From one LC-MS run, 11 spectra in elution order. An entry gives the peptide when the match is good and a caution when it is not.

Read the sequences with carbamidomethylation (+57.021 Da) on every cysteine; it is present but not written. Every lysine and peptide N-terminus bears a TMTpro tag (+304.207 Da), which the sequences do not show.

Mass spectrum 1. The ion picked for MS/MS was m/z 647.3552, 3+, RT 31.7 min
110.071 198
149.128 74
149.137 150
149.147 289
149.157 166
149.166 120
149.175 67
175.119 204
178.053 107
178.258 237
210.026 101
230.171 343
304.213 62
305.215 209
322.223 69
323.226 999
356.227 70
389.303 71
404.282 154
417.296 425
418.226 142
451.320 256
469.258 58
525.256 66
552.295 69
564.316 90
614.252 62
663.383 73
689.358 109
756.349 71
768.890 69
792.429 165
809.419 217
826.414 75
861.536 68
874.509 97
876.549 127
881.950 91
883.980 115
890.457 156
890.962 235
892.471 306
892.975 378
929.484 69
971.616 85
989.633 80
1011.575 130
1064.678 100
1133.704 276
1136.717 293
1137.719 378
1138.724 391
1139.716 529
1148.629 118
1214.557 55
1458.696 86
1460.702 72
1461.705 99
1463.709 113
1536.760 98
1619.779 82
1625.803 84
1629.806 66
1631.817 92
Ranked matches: no peptide assigned

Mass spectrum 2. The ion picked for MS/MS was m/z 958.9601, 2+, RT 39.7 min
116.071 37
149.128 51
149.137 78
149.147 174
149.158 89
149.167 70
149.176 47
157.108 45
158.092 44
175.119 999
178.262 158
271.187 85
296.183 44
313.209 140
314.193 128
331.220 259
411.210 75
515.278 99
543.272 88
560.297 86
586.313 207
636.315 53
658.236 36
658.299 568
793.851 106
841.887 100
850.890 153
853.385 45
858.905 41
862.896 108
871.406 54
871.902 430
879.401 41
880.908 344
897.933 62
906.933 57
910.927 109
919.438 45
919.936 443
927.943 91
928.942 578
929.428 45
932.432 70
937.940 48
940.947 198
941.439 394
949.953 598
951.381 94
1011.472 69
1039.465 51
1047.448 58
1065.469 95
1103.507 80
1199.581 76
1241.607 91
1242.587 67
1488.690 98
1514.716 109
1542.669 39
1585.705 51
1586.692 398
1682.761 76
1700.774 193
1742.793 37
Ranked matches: unidentified

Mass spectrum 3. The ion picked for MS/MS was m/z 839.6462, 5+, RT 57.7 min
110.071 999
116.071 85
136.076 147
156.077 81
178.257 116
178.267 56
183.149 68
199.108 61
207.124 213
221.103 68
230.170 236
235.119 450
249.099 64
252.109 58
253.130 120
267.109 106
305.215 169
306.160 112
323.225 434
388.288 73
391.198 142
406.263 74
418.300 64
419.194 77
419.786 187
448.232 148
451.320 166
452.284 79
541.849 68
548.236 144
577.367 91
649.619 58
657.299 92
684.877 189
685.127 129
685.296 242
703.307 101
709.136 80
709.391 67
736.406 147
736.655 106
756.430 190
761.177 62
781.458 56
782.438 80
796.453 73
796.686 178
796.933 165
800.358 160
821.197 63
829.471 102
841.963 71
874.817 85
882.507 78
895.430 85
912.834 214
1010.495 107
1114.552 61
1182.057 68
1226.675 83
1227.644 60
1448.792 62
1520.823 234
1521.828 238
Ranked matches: no confident match

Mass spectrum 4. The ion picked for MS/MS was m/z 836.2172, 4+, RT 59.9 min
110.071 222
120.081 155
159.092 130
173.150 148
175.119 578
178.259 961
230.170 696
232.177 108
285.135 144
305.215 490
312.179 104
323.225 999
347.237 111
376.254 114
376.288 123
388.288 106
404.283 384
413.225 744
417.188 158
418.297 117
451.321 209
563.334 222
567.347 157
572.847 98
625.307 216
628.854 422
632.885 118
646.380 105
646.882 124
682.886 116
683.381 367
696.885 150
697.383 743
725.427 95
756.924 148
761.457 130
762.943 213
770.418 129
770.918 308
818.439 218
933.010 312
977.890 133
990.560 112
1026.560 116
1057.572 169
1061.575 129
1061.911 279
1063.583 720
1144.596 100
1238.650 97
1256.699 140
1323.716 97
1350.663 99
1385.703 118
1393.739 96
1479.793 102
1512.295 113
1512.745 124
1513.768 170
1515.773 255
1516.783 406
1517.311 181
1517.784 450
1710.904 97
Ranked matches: no reliable match

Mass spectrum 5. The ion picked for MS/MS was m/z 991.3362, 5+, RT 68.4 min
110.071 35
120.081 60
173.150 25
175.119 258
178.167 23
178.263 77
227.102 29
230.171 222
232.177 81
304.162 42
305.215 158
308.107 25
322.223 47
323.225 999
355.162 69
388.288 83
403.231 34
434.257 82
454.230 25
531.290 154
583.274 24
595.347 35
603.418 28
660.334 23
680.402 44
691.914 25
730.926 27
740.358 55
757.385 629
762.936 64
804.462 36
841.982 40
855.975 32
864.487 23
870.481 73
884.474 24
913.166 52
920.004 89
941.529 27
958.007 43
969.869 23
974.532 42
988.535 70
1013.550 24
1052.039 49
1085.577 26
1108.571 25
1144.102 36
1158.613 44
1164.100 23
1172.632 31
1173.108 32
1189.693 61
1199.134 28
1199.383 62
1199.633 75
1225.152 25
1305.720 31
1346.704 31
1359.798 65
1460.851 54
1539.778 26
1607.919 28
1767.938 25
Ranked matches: no reliable match

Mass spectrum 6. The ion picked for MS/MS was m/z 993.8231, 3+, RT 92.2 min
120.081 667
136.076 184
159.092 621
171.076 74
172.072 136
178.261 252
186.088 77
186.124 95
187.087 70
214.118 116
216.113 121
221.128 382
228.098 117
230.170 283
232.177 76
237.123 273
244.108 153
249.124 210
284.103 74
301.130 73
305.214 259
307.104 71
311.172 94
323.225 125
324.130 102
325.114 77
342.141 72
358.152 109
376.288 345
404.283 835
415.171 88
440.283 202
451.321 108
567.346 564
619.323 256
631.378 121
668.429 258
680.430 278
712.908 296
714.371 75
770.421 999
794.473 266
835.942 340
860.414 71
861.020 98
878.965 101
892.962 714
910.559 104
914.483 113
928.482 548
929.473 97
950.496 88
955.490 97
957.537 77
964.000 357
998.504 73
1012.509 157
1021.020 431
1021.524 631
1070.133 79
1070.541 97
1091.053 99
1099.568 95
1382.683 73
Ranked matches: none found

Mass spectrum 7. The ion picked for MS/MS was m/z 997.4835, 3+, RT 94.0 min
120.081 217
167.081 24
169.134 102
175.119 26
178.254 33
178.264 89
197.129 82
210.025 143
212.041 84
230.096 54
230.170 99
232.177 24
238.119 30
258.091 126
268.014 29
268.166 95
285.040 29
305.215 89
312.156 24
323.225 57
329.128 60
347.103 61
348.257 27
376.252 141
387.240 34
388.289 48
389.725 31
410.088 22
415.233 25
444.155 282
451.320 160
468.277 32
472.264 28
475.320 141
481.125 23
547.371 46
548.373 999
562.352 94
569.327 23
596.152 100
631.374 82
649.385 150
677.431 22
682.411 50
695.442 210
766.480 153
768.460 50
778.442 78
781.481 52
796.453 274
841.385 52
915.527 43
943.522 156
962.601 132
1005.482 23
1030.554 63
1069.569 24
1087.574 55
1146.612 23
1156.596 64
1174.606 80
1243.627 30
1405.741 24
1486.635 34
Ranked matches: no peptide assigned

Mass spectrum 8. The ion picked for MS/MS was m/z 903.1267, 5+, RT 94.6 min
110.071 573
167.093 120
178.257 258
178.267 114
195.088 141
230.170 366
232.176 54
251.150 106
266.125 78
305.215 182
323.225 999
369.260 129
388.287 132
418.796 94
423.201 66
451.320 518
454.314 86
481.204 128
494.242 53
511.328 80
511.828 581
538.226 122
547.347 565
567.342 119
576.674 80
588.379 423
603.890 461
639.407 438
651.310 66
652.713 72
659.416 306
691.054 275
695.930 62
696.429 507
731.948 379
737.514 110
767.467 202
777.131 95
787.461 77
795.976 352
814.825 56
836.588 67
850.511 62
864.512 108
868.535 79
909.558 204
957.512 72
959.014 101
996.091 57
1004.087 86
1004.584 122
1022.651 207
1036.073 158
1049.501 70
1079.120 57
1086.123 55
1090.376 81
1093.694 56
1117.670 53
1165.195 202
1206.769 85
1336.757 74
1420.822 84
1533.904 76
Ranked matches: no confident match

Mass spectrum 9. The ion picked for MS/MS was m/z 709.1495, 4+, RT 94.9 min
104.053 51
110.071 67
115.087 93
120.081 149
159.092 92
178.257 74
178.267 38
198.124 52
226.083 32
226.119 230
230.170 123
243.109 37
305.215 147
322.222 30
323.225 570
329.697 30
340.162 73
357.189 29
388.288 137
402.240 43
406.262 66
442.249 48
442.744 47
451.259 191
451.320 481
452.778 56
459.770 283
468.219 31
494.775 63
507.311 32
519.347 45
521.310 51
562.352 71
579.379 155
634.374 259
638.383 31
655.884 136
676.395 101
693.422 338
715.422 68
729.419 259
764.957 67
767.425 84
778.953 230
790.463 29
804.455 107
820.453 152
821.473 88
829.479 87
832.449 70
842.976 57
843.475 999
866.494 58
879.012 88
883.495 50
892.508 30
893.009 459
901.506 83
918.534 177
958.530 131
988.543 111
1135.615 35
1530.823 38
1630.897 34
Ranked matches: unknown

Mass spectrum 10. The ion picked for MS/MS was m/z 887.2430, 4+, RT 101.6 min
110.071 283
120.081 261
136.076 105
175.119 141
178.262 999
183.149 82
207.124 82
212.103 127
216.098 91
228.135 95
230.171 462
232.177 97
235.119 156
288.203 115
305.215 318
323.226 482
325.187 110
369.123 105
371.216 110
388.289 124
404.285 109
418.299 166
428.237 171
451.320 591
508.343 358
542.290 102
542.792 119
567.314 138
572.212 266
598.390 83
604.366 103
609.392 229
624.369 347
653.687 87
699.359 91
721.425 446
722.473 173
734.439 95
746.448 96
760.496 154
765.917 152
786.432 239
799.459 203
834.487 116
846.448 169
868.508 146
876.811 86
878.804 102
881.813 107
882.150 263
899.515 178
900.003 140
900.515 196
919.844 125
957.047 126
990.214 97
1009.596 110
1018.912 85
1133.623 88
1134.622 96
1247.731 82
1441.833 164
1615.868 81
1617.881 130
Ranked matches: none found

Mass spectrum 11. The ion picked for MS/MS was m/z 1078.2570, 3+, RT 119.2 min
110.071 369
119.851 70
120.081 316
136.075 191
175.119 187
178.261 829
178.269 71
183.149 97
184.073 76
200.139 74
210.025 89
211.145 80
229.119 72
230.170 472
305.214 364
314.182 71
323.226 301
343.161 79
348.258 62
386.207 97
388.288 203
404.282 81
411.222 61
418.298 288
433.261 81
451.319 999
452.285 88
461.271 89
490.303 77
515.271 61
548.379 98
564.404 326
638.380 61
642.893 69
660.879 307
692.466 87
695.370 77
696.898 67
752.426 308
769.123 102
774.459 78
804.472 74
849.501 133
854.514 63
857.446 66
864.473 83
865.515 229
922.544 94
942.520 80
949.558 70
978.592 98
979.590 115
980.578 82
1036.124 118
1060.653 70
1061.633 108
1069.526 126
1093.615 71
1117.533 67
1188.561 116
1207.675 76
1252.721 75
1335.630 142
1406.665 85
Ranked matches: no peptide assigned

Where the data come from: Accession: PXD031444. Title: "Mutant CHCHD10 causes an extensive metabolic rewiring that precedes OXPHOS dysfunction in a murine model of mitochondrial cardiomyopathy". organism=Mus musculus. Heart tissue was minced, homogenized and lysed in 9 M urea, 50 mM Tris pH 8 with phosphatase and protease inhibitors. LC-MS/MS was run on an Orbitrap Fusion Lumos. Experimental condition: material: heart. Proteins were proteolysed with trypsin. The instrument in this experiment was Orbitrap Fusion Lumos; ions were fragmented by HCD.